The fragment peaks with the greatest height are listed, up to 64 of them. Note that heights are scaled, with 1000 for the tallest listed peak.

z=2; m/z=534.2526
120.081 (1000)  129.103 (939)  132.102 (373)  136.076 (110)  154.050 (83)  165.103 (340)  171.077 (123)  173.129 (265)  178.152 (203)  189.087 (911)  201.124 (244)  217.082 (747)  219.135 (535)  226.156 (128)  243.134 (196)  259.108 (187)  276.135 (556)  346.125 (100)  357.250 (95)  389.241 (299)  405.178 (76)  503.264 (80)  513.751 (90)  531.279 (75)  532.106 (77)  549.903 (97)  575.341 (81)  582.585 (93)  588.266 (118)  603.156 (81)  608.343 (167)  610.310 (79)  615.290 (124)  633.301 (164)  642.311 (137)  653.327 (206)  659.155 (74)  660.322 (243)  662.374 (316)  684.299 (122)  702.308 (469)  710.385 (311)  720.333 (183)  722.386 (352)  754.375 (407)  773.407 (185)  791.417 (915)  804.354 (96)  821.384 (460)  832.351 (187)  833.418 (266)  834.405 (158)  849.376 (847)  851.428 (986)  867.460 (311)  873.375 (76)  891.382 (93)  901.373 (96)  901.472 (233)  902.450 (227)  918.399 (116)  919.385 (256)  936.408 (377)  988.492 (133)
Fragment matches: F immonium (120.081); y7 (851.428); a2 (189.087); b7 (849.376); b2 (217.082); y2 (219.135); b6 (702.308); a7 (821.384); b8 (936.408); y1 (132.102); y6 (722.386); y7-H2O (833.418); b8-NH3 (919.385); y2-H2O (201.124); b7-NH3 (832.351); y5 (608.343); y7-NH3 (834.405); b6-H2O (684.299); b5 (588.266); b8-H2O (918.399); b3 (346.125)
Rank 1: SEENKNFSL
ID confidence: 99%
Molecular formula: C45H70N12O18
Theoretical neutral mass: 1066.4931 Da
Precursor error: -2.3 ppm
Backbone bonds with an ion: 7 of 8
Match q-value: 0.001
Protein's organism: Homo sapiens
Precursor neutral mass: 1066.491 Da
Stretches of unproven order: S1-E2

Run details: organism=Homo sapiens. Immunopeptidomics of the human ECN90 beta-cell line, resting or exposed to interferon-alpha, to see how the cytokine changes the HLA class I peptide repertoire. Only interferon-alpha-treated runs are present in this subset, with biological replicates split into odd and even HPLC fractions. Recorded for this sample: strain: ECN90 beta-cell line; material: pancreatic beta cells; treatment: interferon-alpha; fraction: odd HPLC fractions pool. No protease was used to prepare these peptides. Acquired on Q Exactive HF.